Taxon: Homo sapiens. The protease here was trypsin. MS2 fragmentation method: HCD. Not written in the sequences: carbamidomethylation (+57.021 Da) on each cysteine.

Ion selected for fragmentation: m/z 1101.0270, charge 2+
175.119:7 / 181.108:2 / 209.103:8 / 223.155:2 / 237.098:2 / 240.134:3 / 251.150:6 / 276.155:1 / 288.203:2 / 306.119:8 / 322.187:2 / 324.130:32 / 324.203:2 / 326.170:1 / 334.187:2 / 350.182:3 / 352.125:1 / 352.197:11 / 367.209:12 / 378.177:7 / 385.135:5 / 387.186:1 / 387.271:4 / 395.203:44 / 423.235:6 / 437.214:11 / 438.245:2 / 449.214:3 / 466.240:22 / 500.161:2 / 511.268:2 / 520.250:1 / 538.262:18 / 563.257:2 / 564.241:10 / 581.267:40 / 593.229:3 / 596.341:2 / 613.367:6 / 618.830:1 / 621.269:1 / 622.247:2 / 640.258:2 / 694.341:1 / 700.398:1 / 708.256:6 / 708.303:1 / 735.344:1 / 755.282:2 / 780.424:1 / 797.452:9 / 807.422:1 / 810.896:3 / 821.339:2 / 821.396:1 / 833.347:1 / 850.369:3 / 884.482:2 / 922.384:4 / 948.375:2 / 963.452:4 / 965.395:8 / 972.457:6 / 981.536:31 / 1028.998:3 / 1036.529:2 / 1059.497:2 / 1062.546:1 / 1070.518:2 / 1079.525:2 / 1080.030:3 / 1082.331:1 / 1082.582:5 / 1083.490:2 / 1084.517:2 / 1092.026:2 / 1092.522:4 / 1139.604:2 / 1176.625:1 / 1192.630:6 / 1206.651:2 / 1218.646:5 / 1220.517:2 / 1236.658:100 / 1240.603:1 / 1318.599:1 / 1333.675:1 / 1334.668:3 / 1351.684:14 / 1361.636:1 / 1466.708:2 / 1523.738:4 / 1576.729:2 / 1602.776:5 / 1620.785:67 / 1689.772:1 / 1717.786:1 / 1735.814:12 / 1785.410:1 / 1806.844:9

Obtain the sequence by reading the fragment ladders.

A precursor at m/z 1101.0270 with charge 2+ means a neutral mass of 2200.039 Da.

y ladder, read from the C-terminal end, beginning with water plus a proton (19.018):
y1 175.119: +156.101 = R
y2 288.203: +113.084 = L/I
y3 387.271: +99.068 = V
y5 613.367: +226.096 = possibly E + P
y6 700.398: +87.031 = S
y7 797.452: +97.054 = P
y8 884.482: +87.030 = S
y9 981.536: +97.054 = P
y10 1082.582: +101.046 = T
y11 1139.604: +57.022 = G
y12 1236.658: +97.054 = P
y13 1351.684: +115.026 = D
y14 1466.708: +115.024 = D
y15 1523.738: +57.030 = G
y16 1620.785: +97.047 = P
y17 1735.814: +115.029 = D
y18 1806.844: +71.030 = A
Remaining mass between the last y ion and MH+: 394.20 = an unassigned stretch

From the N-terminus, the b series, with one proton (1.007) as its origin:
b? 395.203: +394.196 = an unassigned stretch
b? 466.240: +71.037 = A
b? 581.267: +115.027 = D
b? 735.344: +154.077 = possibly G + P
b? 850.369: +115.025 = D
b? 965.395: +115.026 = D
b? 1220.517: +255.122 = an unassigned stretch

Putting the steps together: <gap 394.196>ADPGDDPGTPSPS<gap 226.096>VLR. This is not a full sequence. L stands for leucine or isoleucine, which have the same mass.

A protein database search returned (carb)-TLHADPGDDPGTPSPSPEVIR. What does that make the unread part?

- (carb)-TLH: calculated 394.196, observed 394.196
- PE: calculated 226.095, observed 226.096
Total: 2200.040 Da calculated, 2200.039 Da from the precursor.

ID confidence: 0.99
Assigned peaks: 175.119 = y1 | 181.108 = int(HA-CO) | 209.103 = int(HA) | 223.155 = int(LH-CO) | 240.134 = b2-H2O | 251.150 = int(LH) | 288.203 = y2 | 322.187 = int(LHA) | 324.130 = int(HAD) | 326.170 = int(PEV) | 367.209 = a3 | 385.135 = int(DPGD) | 387.271 = y3 | 395.203 = b3 | 437.214 = int(LHAD) | 438.245 = a4 | 466.240 = b4 | 563.257 = b5-H2O | 581.267 = b5 | 596.341 = y5-NH3 | 613.367 = y5 | 618.830 = y12^2 | 700.398 = y6 | 735.344 = b7 | 780.424 = y7-NH3 | 797.452 = y7 | 810.896 = y16^2 | 850.369 = b8 | 884.482 = y8 | 963.452 = y19-H2O^2 | 965.395 = b9 | 972.457 = y19^2 | 981.536 = y9 | 1028.998 = y20^2 | 1082.582 = y10 | 1092.026 = precursor-H2O^2 | 1092.522 = precursor-NH3^2 | 1139.604 = y11 | 1218.646 = y12-H2O | 1220.517 = b12 | 1236.658 = y12 | 1333.675 = y13-H2O | 1334.668 = y13-NH3 | 1351.684 = y13 | 1466.708 = y14 | 1523.738 = y15 | 1602.776 = y16-H2O | 1620.785 = y16 | 1735.814 = y17 | 1806.844 = y18